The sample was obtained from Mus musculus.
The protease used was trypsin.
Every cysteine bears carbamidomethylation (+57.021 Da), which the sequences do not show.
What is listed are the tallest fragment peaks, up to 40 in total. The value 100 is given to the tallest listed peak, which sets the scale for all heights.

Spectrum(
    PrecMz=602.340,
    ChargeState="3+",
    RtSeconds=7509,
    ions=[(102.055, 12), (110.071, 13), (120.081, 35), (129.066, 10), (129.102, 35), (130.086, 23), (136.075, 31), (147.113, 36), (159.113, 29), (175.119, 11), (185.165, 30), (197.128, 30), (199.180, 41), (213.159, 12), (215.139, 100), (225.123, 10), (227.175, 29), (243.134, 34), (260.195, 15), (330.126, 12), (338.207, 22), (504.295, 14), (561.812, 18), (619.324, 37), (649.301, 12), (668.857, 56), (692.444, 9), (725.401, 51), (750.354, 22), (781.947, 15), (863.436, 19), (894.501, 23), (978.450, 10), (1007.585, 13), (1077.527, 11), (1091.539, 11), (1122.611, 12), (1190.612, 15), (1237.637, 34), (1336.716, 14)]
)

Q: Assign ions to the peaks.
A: y1 +K at 147.113 | y2 +L at 260.195 | y5 +RIY at 692.444 | y7 +SD at 894.501 | y8 +L at 1007.585 | y8++ at 504.295 | y9 +D at 1122.611 | y9++ at 561.812 | y10 +D at 1237.637 | y10++ at 619.324 | y11 +V at 1336.716 | y11++ at 668.857 | y12++ +L at 725.401 | y13++ +I at 781.947 | b2 +EI at 243.134 | y1-H2O at 129.102 | y1-NH3 at 130.086 | b2-H2O at 225.123 | b3-H2O at 338.207 | a1 at 102.055 | a2 at 215.139 | int. LV-CO at 185.165 | int. II-CO at 199.180 | int. LV at 213.159 | int. II at 227.175 | imm Y at 136.075

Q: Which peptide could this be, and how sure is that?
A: EIILVDDLSDRIYLK 99%

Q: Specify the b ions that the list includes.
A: b2.